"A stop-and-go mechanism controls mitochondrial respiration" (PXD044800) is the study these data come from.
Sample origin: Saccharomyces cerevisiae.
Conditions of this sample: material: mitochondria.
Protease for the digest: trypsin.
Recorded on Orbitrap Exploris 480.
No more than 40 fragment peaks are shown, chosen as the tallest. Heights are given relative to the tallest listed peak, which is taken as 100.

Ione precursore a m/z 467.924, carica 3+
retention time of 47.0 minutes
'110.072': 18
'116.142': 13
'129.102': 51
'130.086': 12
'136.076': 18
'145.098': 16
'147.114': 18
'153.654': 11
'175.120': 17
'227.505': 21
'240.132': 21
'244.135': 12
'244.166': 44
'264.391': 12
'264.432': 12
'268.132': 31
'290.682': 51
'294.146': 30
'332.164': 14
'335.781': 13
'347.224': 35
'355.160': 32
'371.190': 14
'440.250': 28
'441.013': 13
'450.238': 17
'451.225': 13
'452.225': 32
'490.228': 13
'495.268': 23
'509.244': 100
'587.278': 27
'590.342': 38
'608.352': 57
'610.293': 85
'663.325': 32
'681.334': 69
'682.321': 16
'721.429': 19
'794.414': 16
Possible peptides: {"[+57.0215]-AHKTIIATGGYGR": 0.55, "AHK[+57.0215]TIIATGGYGR": 0.15, "AH[+57.0215]KTIIATGGYGR": 0.05, "another sequence or form": 0.25}
Matched peaks, taking the likeliest candidate: y1 175.120, y4 452.225, y5 509.244, y6 610.293, y7 681.334, y8 794.414, b4 495.268, b5 608.352, b6 721.429, y7-H2O 663.325, y7-H2O++ 332.164, b5-H2O 590.342, Imm-H 110.072, Imm-Y 136.076